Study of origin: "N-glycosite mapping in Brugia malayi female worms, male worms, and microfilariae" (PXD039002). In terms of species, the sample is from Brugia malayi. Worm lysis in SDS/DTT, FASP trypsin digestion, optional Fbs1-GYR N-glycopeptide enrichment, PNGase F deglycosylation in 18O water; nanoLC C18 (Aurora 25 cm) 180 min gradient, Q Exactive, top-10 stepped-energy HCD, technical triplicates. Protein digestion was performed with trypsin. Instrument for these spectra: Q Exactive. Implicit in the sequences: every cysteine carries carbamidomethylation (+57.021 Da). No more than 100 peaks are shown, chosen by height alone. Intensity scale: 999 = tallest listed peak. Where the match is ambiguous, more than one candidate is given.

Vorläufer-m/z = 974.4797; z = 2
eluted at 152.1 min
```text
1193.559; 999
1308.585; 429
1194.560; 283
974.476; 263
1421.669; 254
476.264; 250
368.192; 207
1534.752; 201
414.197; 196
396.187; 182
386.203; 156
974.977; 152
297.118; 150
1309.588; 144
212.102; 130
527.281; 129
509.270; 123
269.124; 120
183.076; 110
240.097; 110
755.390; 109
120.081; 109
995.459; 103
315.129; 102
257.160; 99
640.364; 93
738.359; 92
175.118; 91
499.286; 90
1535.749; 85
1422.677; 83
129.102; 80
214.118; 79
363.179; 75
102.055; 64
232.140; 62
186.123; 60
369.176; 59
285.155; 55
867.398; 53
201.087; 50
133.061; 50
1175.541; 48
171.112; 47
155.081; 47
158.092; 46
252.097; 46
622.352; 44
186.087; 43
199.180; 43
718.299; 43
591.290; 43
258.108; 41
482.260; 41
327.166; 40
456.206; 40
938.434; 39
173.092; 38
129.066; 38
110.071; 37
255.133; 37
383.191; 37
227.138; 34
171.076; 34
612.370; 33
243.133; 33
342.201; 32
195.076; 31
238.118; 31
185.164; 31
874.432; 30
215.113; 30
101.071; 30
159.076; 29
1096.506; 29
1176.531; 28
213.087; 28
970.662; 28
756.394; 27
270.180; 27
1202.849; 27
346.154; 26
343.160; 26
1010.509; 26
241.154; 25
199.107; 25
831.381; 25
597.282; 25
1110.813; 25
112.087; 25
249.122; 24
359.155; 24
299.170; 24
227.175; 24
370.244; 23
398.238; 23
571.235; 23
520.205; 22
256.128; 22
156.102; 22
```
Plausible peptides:
#1 EAGGVLLDPTGAEFDIMGR | near certain
Calculated mass: 1946.9408 Da
Precursor neutral mass: 1946.945 Da
Order not shown by the fragments: E1-A2
Ions assigned:
101.071,internal AG-CO
102.055,a(1)
112.087,immonium R-NH3
120.081,immonium F
129.066,internal AG
158.092,y(1)-NH3
159.076,internal TG
171.112,internal PT-CO
173.092,a(2)
175.118,y(1)
183.076,b(2)-H2O
186.087,internal AGG
199.107,internal PT
199.180,internal LL-CO
201.087,b(2)
213.087,internal DP
214.118,internal GGV
215.113,y(2)-NH3
227.175,internal LL
232.140,y(2)
238.118,internal PTG-H2O
240.097,b(3)-H2O
256.128,internal PTG
258.108,b(3)
270.180,internal GVL
285.155,internal AGGV
297.118,b(4)-H2O
315.129,b(4)
327.166,internal PTGA
342.201,internal LLD
346.154,y(3)-NH3
359.155,internal TGAE
363.179,y(3)
386.203,a(5)
396.187,b(5)-H2O
414.197,b(5)
456.206,internal PTGAE
476.264,y(4)
499.286,a(6)
509.270,b(6)-H2O
527.281,b(6)
591.290,y(5)
597.282,y(11)++
612.370,a(7)
622.352,b(7)-H2O
640.364,b(7)
738.359,y(6)
755.390,b(8)
756.394,b(8) isotope
867.398,y(7)
874.432,y(17)++
938.434,y(8)
974.476,precursor++
974.977,precursor++ isotope
995.459,y(9)
1010.509,b(11)
1096.506,y(10)
1175.541,y(11)-H2O
1193.559,y(11)
1194.560,y(11) isotope
1308.585,y(12)
1309.588,y(12) isotope
1421.669,y(13)
1422.677,y(13) isotope
1534.752,y(14)
1535.749,y(14) isotope